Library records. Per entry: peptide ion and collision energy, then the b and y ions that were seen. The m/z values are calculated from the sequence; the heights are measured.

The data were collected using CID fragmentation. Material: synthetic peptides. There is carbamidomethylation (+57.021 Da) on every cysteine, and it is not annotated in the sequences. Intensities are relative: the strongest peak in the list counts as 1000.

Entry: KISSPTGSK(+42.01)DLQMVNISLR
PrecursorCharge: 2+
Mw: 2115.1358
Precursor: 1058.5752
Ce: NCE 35
ms2:
  329.218: 20  # b3
  375.235: 220  # y3
  416.250: 50  # b4
  488.319: 120  # y4
  513.303: 40  # b5
  578.814: 20  # b11(2+)
  602.362: 530  # y5
  614.351: 50  # b6
  642.843: 10  # b12(2+)
  671.372: 60  # b7
  679.877: 10  # y11(2+)
  701.430: 360  # y6
  723.393: 40  # y12(2+)
  757.898: 20  # b14(2+)
  758.404: 80  # b8
  802.427: 50  # y14(2+)
  814.919: 30  # b15(2+)
  832.471: 610  # y7
  850.954: 510  # y15(2+)
  871.461: 50  # b16(2+)
  894.470: 180  # y16(2+)
  914.977: 40  # b17(2+)
  928.510: 170  # b9
  937.986: 90  # y17(2+)
  960.530: 480  # y8
  971.519: 30  # b18(2+)
  994.528: 170  # y18(2+)
  1043.537: 640  # b10
  1073.614: 1000  # y9
  1156.621: 150  # b11
  1188.641: 520  # y10
  1284.679: 190  # b12
  1358.746: 360  # y11
  1415.720: 120  # b13
  1445.778: 210  # y12
  1502.800: 430  # y13
  1514.788: 280  # b14
  1603.847: 130  # y14
  1628.831: 90  # b15
  1700.900: 820  # y15
  1741.915: 210  # b16
  1787.932: 190  # y16
  1828.947: 30  # b17
  1874.964: 190  # y17
  1942.031: 90  # b18
  1988.048: 40  # y18

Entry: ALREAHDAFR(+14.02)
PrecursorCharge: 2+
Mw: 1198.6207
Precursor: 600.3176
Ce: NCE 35
ms2:
  189.135: 70  # y1
  336.203: 20  # y2
  339.688: 10  # b6(2+)
  341.230: 60  # b3
  397.201: 90  # b7(2+)
  407.240: 780  # y3
  432.720: 190  # b8(2+)
  470.272: 70  # b4
  506.254: 110  # b9(2+)
  508.257: 40  # y8(2+)
  522.267: 80  # y4
  541.309: 30  # b5
  564.799: 20  # y9(2+)
  659.326: 40  # y5
  678.368: 80  # b6
  730.363: 90  # y6
  793.395: 1000  # b7
  859.406: 100  # y7
  864.432: 60  # b8
  1011.501: 170  # b9

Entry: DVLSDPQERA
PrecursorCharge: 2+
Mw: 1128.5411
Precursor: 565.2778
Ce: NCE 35
ms2:
  215.103: 250  # b2
  246.156: 30  # y2
  300.659: 20  # y5(2+)
  328.187: 260  # b3
  358.172: 10  # y6(2+)
  375.199: 30  # y3
  401.688: 50  # y7(2+)
  415.219: 210  # b4
  458.230: 1000  # y8(2+)
  503.257: 20  # y4
  507.764: 20  # y9(2+)
  520.754: 190  # b9(2+)
  530.246: 190  # b5
  600.310: 410  # y5
  715.337: 360  # y6
  755.357: 20  # b7
  802.369: 640  # y7
  884.400: 40  # b8
  915.453: 260  # y8

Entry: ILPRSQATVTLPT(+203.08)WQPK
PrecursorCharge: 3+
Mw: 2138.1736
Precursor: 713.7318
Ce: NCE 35
ms2:
  227.175: 20  # b2
  244.166: 10  # y2
  372.224: 10  # y3
  480.329: 120  # b4
  483.790: 80  # b9(2+)
  534.314: 300  # b10(2+)
  536.787: 50  # y7(2+)
  558.303: 10  # y4
  587.311: 30  # y8(2+)
  590.856: 750  # b11(2+)
  636.845: 10  # y9(2+)
  695.420: 40  # b6
  766.457: 10  # b7
  791.446: 10  # b13(2+)
  867.505: 20  # b8
  884.486: 20  # b14(2+)
  948.515: 40  # b15(2+)
  957.010: 90  # y15(2+)
  959.483: 1000  # y6
  966.573: 40  # b9
  1067.621: 60  # b10
  1072.567: 30  # y7
  1173.615: 50  # y8
  1180.705: 60  # b11